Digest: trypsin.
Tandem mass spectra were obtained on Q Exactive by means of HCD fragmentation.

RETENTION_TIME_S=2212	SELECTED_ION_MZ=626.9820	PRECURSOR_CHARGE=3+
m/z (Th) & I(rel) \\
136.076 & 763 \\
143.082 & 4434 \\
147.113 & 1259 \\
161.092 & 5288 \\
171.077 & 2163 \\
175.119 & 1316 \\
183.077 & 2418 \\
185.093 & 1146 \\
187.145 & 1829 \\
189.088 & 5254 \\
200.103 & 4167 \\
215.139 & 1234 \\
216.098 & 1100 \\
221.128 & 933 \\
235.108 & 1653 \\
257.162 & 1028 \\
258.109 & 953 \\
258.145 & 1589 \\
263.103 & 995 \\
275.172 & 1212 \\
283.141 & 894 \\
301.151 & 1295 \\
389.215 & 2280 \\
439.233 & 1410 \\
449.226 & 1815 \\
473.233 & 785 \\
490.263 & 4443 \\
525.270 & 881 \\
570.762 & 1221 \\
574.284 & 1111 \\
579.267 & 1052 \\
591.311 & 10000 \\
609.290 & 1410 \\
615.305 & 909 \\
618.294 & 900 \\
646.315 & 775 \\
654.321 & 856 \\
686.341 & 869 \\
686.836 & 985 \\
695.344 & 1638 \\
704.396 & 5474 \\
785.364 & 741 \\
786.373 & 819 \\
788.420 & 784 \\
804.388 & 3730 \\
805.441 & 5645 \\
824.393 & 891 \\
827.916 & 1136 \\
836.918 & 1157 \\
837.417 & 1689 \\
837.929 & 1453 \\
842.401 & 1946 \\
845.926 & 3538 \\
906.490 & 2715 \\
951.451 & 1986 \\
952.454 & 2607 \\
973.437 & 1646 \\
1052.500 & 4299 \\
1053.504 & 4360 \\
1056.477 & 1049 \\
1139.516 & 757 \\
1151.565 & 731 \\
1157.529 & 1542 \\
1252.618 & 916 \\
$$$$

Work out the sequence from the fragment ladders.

The precursor m/z of 626.9820 at charge 3+ translates to a neutral mass of 1877.924 Da.

In the y series, reading runs from the C-terminus and begins at water plus a proton (19.018):
y1 147.113: +128.095 = K
y2 275.172: +128.059 = Q
y3 389.215: +114.043 = N
y4 490.263: +101.048 = T
y5 591.311: +101.048 = T
y6 704.396: +113.085 = L/I
y7 805.441: +101.045 = T
y8 906.490: +101.049 = T
y10 1151.565: +245.075 = maybe M + N; order not shown
y11 1252.618: +101.053 = T
From the final y ion to the full peptide (MH+): 626.31 = an unread stretch

b ladder, starting at 1.007 for a proton, read from the N-terminus:
b2 189.088: +188.081 = maybe G + M, or S + T; order not shown
b ion 842.401: +653.313 = an unread stretch
b ion 973.437: +131.036 = M

From b 189.088, y 1252.618 and the neutral mass: 438.23 = an unread stretch
From b 842.401, y 1151.565 and the neutral mass: 114.03 = N

Combined: {188.081}{438.23}TNMTTLTTNQK. These steps give only the mass of each gap. Leu and Ile weigh the same, so both are written L.

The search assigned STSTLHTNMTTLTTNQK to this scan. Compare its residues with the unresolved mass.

188.081: ST, 188.080 by calculation
438.23: STLH, 438.223 by calculation
Total: 1877.915 Da calculated, 1877.924 Da from the precursor.

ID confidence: high, 99%
Interpreted peaks:
591.31 → y5
805.44 → y7
704.40 → y6
161.09 → a2
189.09 → b2
490.26 → y4
845.93 → y15^2
906.49 → y8
389.22 → y3
171.08 → b2-H2O
842.40 → b8
187.15 → int TL-CO
837.42 → y15-NH3^2
973.44 → b9
695.34 → b13^2
258.15 → y2-NH3
1157.53 → b11-H2O
439.23 → int STLH
147.11 → y1
215.14 → int TL
275.17 → y2
836.92 → y15-H2O^2
574.28 → y5-NH3
216.10 → int TN
579.27 → b11-H2O^2
1056.48 → b10-H2O
257.16 → y2-H2O
258.11 → b3-H2O
1252.62 → y11
824.39 → b8-H2O
473.23 → y4-NH3
788.42 → y7-NH3
1151.57 → y10